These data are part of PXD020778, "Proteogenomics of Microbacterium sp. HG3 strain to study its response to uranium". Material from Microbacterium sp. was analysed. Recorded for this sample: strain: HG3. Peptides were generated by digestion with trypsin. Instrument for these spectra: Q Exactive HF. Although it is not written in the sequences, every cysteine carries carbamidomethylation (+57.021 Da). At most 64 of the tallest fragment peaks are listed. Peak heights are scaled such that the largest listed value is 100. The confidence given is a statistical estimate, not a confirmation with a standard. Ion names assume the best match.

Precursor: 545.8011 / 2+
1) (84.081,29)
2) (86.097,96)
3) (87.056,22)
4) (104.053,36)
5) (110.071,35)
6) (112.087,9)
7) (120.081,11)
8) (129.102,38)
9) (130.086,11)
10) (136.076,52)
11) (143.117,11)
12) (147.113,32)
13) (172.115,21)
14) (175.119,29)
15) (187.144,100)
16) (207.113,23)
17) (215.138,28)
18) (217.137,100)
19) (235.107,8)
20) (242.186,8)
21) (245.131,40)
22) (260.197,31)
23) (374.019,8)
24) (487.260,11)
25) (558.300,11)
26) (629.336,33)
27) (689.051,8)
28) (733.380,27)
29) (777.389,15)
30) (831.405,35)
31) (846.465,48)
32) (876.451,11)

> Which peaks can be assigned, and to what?
147.113 (y1+ +K), 260.197 (y2+ +I), 733.380 (y6+), 846.465 (y7+ +L), 245.131 (b2+ +ML), 831.405 (b7+), 129.102 (y1-H2O+), 130.086 (y1-NH3+), 242.186 (y2-H2O+), 217.137 (a2+), 84.081 (imm(K-NH3)), 86.097 (imm(L/I)), 104.053 (imm(M)), 112.087 (imm(R-NH3))

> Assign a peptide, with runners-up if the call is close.
MLLSDRDIK [secure]

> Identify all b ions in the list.
b2 and b7.

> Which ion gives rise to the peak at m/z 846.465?
m/z 846.465: y7+, the last 7 residues (LSDRDIK), charge 1+.

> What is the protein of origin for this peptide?
dCTP deaminase, dUMP-forming (dcd, A0A4Y4B928, Microbacterium maritypicum), residues 1 to 9.